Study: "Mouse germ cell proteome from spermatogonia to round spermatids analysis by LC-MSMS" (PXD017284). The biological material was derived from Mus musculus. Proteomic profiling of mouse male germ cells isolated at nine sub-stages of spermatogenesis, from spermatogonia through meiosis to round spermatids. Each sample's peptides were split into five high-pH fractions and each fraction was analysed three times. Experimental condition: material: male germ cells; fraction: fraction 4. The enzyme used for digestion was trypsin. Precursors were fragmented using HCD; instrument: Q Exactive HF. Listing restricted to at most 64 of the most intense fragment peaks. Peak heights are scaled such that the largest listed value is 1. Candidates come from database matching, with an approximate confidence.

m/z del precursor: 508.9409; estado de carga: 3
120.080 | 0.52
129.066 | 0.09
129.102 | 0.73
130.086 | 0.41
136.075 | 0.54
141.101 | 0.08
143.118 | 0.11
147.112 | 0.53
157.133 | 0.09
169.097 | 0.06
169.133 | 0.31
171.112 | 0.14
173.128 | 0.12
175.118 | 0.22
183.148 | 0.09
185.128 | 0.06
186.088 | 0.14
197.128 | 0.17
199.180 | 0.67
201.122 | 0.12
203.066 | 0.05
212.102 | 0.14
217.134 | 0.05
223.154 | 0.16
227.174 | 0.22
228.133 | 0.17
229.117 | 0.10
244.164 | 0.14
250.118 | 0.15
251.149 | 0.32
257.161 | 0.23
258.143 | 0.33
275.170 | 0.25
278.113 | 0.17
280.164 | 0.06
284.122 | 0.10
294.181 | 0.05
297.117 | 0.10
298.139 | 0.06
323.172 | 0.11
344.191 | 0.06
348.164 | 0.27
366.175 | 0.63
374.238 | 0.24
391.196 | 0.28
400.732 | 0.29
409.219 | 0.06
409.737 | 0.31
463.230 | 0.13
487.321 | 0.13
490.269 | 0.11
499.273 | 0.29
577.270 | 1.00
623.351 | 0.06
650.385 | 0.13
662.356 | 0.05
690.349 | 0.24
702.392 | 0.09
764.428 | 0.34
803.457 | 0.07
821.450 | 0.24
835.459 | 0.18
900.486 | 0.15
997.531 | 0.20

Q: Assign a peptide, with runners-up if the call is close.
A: HLDPNLANYLVQK (confidence 99%)

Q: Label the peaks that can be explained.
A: 577.270: b5, 129.102: y1-H2O, 366.175: b3, 136.075: imm(Y), 147.112: y1, 130.086: y1-NH3, 764.428: y6, 258.143: y2-NH3, 251.149: b2, 391.196: int(NYL), 348.164: b3-H2O, 275.170: y2, 374.238: y3, 690.349: b6, 257.161: y2-H2O, 835.459: y7, 278.113: int(NY), 228.133: int(NL), 223.154: a2, 250.118: int(NY-CO), 212.102: int(PN), 244.164: y4++, 186.088: int(AN), 463.230: b4, 487.321: y4, 650.385: y5, 201.122: int(LD-CO), 229.117: int(LD), 157.133: int(LA-CO), 185.128: int(LA), 662.356: a6

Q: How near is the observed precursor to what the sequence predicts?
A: Calc. m/z 508.9438, error -5.7 ppm.

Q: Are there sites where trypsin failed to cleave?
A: There are none.

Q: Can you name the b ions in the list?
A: b2, b3, b4, b5 and b6.

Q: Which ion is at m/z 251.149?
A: Ion: b2. m/z: 251.149. Corresponds to the first 2 residues (HL), charge 1+.